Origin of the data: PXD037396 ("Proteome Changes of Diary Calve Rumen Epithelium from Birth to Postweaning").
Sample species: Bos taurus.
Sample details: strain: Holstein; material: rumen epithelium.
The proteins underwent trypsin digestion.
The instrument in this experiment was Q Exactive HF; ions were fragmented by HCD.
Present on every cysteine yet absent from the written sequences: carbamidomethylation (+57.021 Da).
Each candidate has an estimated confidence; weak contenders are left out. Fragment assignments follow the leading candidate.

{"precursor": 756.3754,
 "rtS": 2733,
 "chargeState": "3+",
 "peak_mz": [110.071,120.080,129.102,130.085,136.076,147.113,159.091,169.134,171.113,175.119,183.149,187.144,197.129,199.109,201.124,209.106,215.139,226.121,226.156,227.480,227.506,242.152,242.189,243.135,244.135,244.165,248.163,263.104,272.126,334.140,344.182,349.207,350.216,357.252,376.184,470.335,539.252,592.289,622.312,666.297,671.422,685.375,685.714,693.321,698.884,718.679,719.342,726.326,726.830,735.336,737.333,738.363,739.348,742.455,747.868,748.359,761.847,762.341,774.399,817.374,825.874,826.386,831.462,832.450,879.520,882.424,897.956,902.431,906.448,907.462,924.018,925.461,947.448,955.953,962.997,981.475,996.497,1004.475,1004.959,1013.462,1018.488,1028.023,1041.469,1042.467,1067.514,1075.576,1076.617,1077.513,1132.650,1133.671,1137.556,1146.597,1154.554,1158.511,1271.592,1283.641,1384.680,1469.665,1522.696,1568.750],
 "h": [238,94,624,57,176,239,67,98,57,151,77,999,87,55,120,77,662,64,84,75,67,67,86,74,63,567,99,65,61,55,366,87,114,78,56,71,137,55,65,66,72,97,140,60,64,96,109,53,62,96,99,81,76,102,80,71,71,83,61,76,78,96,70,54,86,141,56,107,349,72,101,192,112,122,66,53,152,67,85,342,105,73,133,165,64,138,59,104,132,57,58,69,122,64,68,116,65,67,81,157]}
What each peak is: no assignments
Best match: none found